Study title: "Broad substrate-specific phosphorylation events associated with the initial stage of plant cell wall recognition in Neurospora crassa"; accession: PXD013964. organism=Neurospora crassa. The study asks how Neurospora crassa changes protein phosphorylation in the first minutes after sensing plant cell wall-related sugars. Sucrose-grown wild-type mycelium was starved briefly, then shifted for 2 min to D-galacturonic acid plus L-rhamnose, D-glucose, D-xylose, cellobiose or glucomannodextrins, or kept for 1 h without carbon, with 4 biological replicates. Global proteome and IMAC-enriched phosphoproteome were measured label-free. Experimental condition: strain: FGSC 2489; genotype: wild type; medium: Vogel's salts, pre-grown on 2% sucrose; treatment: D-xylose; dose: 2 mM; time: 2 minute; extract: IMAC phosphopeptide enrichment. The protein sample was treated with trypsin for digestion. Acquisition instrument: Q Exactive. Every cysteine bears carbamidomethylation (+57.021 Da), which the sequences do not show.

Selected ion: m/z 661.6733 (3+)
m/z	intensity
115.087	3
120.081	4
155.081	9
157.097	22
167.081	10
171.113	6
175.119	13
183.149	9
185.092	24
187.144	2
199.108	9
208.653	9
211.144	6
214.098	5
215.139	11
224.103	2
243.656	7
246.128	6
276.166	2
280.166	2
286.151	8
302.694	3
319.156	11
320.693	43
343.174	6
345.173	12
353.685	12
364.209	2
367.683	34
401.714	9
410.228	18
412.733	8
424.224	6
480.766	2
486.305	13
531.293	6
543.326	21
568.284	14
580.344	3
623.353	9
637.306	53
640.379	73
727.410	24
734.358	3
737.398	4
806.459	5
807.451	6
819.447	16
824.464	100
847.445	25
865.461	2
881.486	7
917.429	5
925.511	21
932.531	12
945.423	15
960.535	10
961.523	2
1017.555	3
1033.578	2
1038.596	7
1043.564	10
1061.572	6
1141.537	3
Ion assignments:
824.464 y8
640.379 y6
637.306 b6-98
320.693 y6(2+)
367.683 b7-98(2+)
847.445 b8-98
185.092 internal PS
727.410 y7
157.097 internal PS-28
543.326 y5
925.511 y9
945.423 b8
568.284 b5
175.119 y1
486.305 y4
215.139 internal LT
319.156 b6-98(2+)
167.081 internal PS-18
960.535 b9-98
183.149 internal PL-28
155.081 internal GP
623.353 y6-17
199.108 internal TP
286.151 b2
412.733 y8(2+)
243.656 y4(2+)
1038.596 y10
531.293 b10-98(2+)
171.113 internal TP-28
343.174 b3
211.144 internal PL
1061.572 b10-98
424.224 b8-98(2+)
917.429 a8
806.459 y8-18
1141.537 b10-18
734.358 b7-98
187.144 internal LT-28
364.209 y7(2+)
480.766 b9-98(2+)
276.166 y2
Peptide candidates:
* REGPQS(ph)PLLTPSPGPLTR | almost certain, 99%
Modified residues: phosphorylation on S6; Chemical formula: C83H140N25O29P; Monoisotopic mass: 1981.9986 Da; Precursor mass error: -0.3 ppm; Explained intensity: 81%; Backbone bonds with an ion: 12 of 17; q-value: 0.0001; Source protein: UDP-glucose 6-dehydrogenase (NCU08228, Q7S3L5); Protein positions: 14-31; Observed mass: 1981.998 Da